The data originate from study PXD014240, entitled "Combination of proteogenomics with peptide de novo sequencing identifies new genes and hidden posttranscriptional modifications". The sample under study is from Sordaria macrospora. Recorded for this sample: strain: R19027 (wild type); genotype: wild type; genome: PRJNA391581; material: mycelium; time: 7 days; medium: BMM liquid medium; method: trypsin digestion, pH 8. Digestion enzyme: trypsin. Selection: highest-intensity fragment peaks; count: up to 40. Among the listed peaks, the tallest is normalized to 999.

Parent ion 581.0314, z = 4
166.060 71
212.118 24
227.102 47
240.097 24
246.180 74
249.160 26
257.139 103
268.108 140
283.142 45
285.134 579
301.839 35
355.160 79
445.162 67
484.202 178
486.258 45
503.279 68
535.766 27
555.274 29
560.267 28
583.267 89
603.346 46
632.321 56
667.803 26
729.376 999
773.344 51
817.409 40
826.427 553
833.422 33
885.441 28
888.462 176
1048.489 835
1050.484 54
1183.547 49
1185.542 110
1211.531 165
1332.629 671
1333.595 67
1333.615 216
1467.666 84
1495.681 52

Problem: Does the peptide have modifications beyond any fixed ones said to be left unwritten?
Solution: Yes, as follows: carbamidomethylation on C3.

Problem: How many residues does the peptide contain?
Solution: 19 residues long.

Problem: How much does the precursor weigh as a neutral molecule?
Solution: 2320.096 Da. Working: subtract the proton mass 1.00728 from the m/z, then multiply by 4.

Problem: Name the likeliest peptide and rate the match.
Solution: FHC(cam)ATRPSLFDYPPEQEVK 99%

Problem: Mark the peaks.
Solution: 227.102 internal PE; 246.180 y2; 257.139 a2; 285.134 b2; 355.160 internal PEQ; 445.162 b3; 484.202 internal PEQE; 486.258 y4-NH3; 503.279 y4; 535.766 b9^2; 560.267 internal PSLFD; 583.267 internal PEQEV; 632.321 y5; 729.376 y6; 773.344 b6; 826.427 y7; 1332.629 b11; 1495.681 b12

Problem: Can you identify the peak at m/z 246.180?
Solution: The signal at m/z 246.180 is annotated y2: the last 2 residues (VK), charge 1+.

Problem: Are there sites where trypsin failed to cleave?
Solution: None were missed.

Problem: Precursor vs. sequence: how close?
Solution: The computed m/z is 581.0309; the error is therefore +0.8 ppm.